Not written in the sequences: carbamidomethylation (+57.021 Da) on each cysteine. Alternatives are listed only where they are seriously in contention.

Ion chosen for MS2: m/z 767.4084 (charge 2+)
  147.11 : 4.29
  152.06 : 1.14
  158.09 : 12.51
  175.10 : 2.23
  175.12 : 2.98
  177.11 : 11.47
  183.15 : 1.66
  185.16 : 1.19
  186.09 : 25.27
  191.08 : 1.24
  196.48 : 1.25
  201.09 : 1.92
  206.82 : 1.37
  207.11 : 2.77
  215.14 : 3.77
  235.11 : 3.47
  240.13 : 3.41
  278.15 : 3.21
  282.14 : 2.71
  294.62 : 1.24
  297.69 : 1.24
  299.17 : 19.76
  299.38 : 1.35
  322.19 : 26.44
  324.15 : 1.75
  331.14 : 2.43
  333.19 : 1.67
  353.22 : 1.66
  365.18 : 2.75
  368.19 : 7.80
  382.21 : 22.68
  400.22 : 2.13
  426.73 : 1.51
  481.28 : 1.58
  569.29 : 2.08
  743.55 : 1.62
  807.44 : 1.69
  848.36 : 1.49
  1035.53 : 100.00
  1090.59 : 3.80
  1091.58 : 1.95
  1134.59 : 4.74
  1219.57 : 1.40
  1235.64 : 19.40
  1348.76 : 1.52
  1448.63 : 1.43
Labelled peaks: 175.12 [y1], 322.19 [y2], 807.44 [y7], 1035.53 [y9], 1134.59 [y10], 1235.64 [y11], 186.09 [b2], 299.17 [b3], 400.22 [b4], 282.14 [b3-NH3], 382.21 [b4-H2O], 481.28 [b5-H2O], 158.09 [a2], 215.14 [IT internal]
Matches:
1. NAITVPMSALVDFR	99%
Modifications: none; Elemental formula: C68H112N18O20S; Theoretical neutral mass: 1532.8021 Da; Precursor error: +0.1 ppm; Matched intensity: 76%; Bond coverage: 7 of 13; Source protein: Transcriptional activator plp-1 (plp-1, Q94230); Residues: 201-214; Species: Caenorhabditis elegans; Order not fixed by the main ion series: N1-A2, P6-M7, S8-D12

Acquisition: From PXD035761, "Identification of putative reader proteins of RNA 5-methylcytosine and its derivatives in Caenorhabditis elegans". The sample was obtained from Caenorhabditis elegans. The sample: material: whole worm lysate, RNA bait pulldown; time: gravid adult; medium: NGM plates with E. coli HB101. Proteins were digested with trypsin. Mass spectrometer: Q Exactive. Charge deconvolution was applied to those fragments whose charge was readable.